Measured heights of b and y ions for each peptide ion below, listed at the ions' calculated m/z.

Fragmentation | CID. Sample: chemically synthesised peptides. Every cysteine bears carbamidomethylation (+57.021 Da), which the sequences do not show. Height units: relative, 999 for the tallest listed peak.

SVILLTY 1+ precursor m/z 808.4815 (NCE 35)
283.129: 30 "y2"
300.192: 90 "b3"
396.213: 30 "y3"
413.276: 270 "b4"
509.297: 80 "y4"
526.360: 649 "b5"
622.381: 70 "y5"
627.408: 999 "b6"

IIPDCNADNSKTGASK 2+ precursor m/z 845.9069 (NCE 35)
463.251: 20 "y5"
626.783: 60 "y12 2+"
732.823: 999 "y14 2+"
789.365: 20 "y15 2+"
792.421: 30 "y8"
1464.638: 40 "y14"

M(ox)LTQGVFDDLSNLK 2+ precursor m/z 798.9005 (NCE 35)
260.197: 50 "y2"
261.127: 130 "b2"
362.174: 90 "b3"
374.240: 80 "y3"
461.272: 140 "y4"
490.233: 90 "b4"
547.254: 60 "b5"
554.288: 20 "y10 2+"
574.356: 220 "y5"
618.317: 90 "y11 2+"
646.323: 210 "b6"
668.841: 130 "y12 2+"
689.383: 170 "y6"
804.410: 30 "y7"
908.418: 80 "b8"
951.478: 999 "y8"
1023.445: 130 "b9"
1050.547: 170 "y9"
1107.568: 629 "y10"
1136.529: 60 "b10"
1223.561: 60 "b11"
1235.627: 270 "y11"
1336.674: 310 "y12"
1337.604: 250 "b12"
1449.758: 30 "y13"
1450.688: 60 "b13"

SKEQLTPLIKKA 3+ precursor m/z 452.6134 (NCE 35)
216.134: 80 "b2"
218.150: 40 "y2"
286.710: 10 "y5 2+"
293.663: 20 "b5 2+"
335.237: 999 "y6 2+"
344.187: 250 "b6 2+"
345.177: 50 "b3"
346.245: 60 "y3"
385.760: 130 "y7 2+"
392.714: 70 "b7 2+"
442.302: 40 "y8 2+"
459.329: 80 "y4"
473.235: 30 "b4"
505.798: 10 "b9 2+"
506.332: 60 "y9 2+"
569.845: 20 "b10 2+"
570.853: 450 "y10 2+"
572.413: 130 "y5"
586.320: 130 "b5"
633.893: 70 "b11 2+"
634.900: 30 "y11 2+"
669.466: 739 "y6"
687.367: 180 "b6"
770.513: 40 "y7"

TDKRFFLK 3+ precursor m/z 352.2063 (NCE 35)
147.113: 70 "y1"
173.092: 20 "b3 2+"
217.082: 250 "b2"
251.143: 20 "b4 2+"
260.197: 10 "y2"
324.677: 10 "b5 2+"
345.177: 20 "b3"
355.721: 50 "y5 2+"
398.211: 40 "b6 2+"
407.265: 30 "y3"
419.769: 999 "y6 2+"
454.753: 320 "b7 2+"
477.282: 260 "y7 2+"
554.334: 20 "y4"
648.346: 20 "b5"
710.435: 20 "y5"

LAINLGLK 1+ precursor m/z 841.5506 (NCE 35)
260.197: 21 "y2"
298.213: 42 "b3"
317.218: 361 "y3"
412.255: 531 "b4"
430.302: 723 "y4"
525.340: 383 "b5"
544.345: 999 "y5"
582.361: 850 "b6"
657.429: 829 "y6"
695.445: 744 "b7"
728.466: 170 "y7"